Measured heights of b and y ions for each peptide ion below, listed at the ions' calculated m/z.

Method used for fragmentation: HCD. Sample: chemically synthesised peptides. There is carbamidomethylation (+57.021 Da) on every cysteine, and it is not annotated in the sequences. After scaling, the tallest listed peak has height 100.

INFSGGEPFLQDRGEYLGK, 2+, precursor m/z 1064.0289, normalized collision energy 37
pic 147.113 intensité 12 [y1]
pic 204.134 intensité 55 [y2]
pic 228.134 intensité 100 [b2]
pic 317.218 intensité 17 [y3]
pic 375.203 intensité 15 [b3]
pic 480.282 intensité 11 [y4]
pic 576.278 intensité 2 [b6]
pic 589.812 intensité 3 [y10(2+)]
pic 666.346 intensité 8 [y6]
pic 705.320 intensité 4 [b7]
pic 711.872 intensité 9 [y12(2+)]
pic 822.447 intensité 47 [y7]
pic 876.931 intensité 3 [y16(2+)]
pic 937.474 intensité 18 [y8]
pic 1065.532 intensité 23 [y9]
pic 1178.616 intensité 24 [y10]
pic 1325.685 intensité 11 [y11]
pic 1422.738 intensité 100 [y12]
pic 1551.780 intensité 6 [y13]
pic 1608.802 intensité 10 [y14]
pic 1647.776 intensité 4 [b15]
pic 1665.823 intensité 18 [y15]
pic 1752.855 intensité 16 [y16]
pic 1899.924 intensité 3 [y17]

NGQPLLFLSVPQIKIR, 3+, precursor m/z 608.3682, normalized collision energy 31
pic 172.072 intensité 18 [b2]
pic 175.119 intensité 5 [y1]
pic 288.203 intensité 1 [y2]
pic 300.130 intensité 37 [b3]
pic 377.750 intensité 28 [y6(2+)]
pic 416.298 intensité 4 [y3]
pic 427.285 intensité 1 [y7(2+)]
pic 470.801 intensité 2 [y8(2+)]
pic 527.343 intensité 8 [y9(2+)]
pic 529.382 intensité 2 [y4]
pic 600.877 intensité 14 [y10(2+)]
pic 657.419 intensité 18 [y11(2+)]
pic 713.961 intensité 6 [y12(2+)]
pic 754.493 intensité 100 [y6]
pic 762.487 intensité 58 [y13(2+)]
pic 853.562 intensité 15 [y7]
pic 940.594 intensité 54 [y8]
pic 1053.678 intensité 31 [y9]
pic 1200.746 intensité 26 [y10]
pic 1313.830 intensité 9 [y11]

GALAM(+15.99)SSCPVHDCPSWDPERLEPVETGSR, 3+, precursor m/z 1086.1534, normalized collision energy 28
pic 175.119 intensité 3 [y1]
pic 242.150 intensité 14 [b3]
pic 313.187 intensité 9 [b4]
pic 420.220 intensité 10 [y4]
pic 460.222 intensité 4 [b5]
pic 547.254 intensité 1 [b6]
pic 572.309 intensité 6 [y10(2+)]
pic 634.286 intensité 1 [b7]
pic 685.357 intensité 100 [y12(2+)]
pic 742.871 intensité 3 [y13(2+)]
pic 745.384 intensité 12 [y7]
pic 794.317 intensité 1 [b8]
pic 835.910 intensité 1 [y14(2+)]
pic 874.427 intensité 2 [y8]
pic 879.426 intensité 1 [y15(2+)]
pic 927.953 intensité 9 [y16(2+)]
pic 987.511 intensité 4 [y9]
pic 990.438 intensité 1 [b10]
pic 1007.968 intensité 17 [y17(2+)]
pic 1065.481 intensité 99 [y18(2+)]
pic 1127.497 intensité 3 [b11]
pic 1134.011 intensité 12 [y19(2+)]
pic 1143.612 intensité 1 [y10]
pic 1183.545 intensité 2 [y20(2+)]
pic 1232.072 intensité 20 [y21(2+)]
pic 1242.524 intensité 2 [b12]
pic 1256.538 intensité 1 [b22(2+)]
pic 1312.087 intensité 4 [y22(2+)]
pic 1355.603 intensité 4 [y23(2+)]
pic 1369.707 intensité 9 [y12]
pic 1399.119 intensité 5 [y24(2+)]
pic 1472.637 intensité 1 [y25(2+)]
pic 1887.746 intensité 3 [b17]

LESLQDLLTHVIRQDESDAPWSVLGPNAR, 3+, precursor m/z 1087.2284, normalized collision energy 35
pic 175.119 intensité 36 [y1]
pic 243.134 intensité 100 [b2]
pic 246.156 intensité 13 [y2]
pic 330.166 intensité 98 [b3]
pic 443.250 intensité 12 [b4]
pic 457.252 intensité 20 [y4]
pic 514.273 intensité 64 [y5]
pic 548.799 intensité 15 [y10(2+)]
pic 571.309 intensité 11 [b5]
pic 584.317 intensité 4 [y11(2+)]
pic 627.357 intensité 53 [y6]
pic 686.336 intensité 19 [b6]
pic 726.426 intensité 25 [y7]
pic 799.420 intensité 8 [b7]
pic 813.458 intensité 58 [y8]
pic 881.478 intensité 12 [b15(2+)]
pic 949.461 intensité 13 [y17(2+)]
pic 999.537 intensité 24 [y9]
pic 1006.003 intensité 14 [y18(2+)]
pic 1047.029 intensité 15 [b18(2+)]
pic 1055.537 intensité 20 [y19(2+)]
pic 1082.548 intensité 16 [b19(2+)]
pic 1096.590 intensité 81 [y10]
pic 1124.067 intensité 22 [y20(2+)]
pic 1150.610 intensité 9 [b10]
pic 1167.627 intensité 93 [y11]
pic 1174.591 intensité 42 [y21(2+)]
pic 1231.133 intensité 33 [y22(2+)]
pic 1249.679 intensité 9 [b11]
pic 1282.654 intensité 6 [y12]
pic 1287.675 intensité 16 [y23(2+)]
pic 1345.188 intensité 28 [y24(2+)]
pic 1369.686 intensité 12 [y13]
pic 1402.217 intensité 7 [b25(2+)]
pic 1409.218 intensité 14 [y25(2+)]
pic 1498.729 intensité 16 [y14]